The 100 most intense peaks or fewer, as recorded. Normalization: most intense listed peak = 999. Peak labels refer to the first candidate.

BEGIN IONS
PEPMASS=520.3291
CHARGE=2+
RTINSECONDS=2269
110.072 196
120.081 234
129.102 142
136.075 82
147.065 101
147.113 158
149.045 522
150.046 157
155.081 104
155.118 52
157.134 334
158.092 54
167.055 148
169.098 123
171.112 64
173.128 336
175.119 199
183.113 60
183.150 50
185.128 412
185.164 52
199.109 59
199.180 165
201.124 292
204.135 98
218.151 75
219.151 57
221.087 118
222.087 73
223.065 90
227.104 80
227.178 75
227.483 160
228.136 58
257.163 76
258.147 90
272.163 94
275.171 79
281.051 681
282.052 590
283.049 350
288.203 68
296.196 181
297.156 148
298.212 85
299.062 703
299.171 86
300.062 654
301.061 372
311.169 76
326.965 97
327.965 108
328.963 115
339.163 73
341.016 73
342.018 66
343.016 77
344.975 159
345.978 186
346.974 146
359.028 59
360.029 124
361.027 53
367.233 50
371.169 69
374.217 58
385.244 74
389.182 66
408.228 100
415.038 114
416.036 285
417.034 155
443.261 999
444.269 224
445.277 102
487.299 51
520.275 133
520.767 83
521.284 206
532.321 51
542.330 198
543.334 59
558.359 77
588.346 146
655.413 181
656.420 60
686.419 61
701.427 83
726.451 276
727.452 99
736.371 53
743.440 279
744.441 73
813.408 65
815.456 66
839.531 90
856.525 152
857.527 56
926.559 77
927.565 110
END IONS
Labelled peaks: y1 147.113 | y2 275.171 | y4 443.261 | y5 542.330 | y6 655.413 | y7 726.451 | y8 839.531 | y9 926.559 | b2 201.124 | b4 385.244 | y1-H2O 129.102 | y2-H2O 257.163 | y2-NH3 258.147 | b2-H2O 183.113 | b3-H2O 296.196 | b4-H2O 367.233 | a2 173.128 | internal SLA 272.163 | internal PAQ 297.156 | internal LAL 298.212 | y5 isotope 543.334 | y6 isotope 656.420 | y7 isotope 727.452
Top candidate: LSLALVPAQK
Probability correct: 99%
Molecular formula: C48H86N12O13 | Theoretical neutral mass: 1038.6437 Da | Cleavages seen: 8 of 9 | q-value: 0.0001 | Precursor neutral mass: 1038.644 Da | Order not shown by the fragments: P7-A8

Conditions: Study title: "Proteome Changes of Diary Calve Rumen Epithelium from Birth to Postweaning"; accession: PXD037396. The sample is from Bos taurus. Conditions of this sample: strain: Holstein; material: rumen epithelium. Cleavage enzyme: trypsin. Mass spectrometer: Q Exactive HF. Fragmentation method: HCD.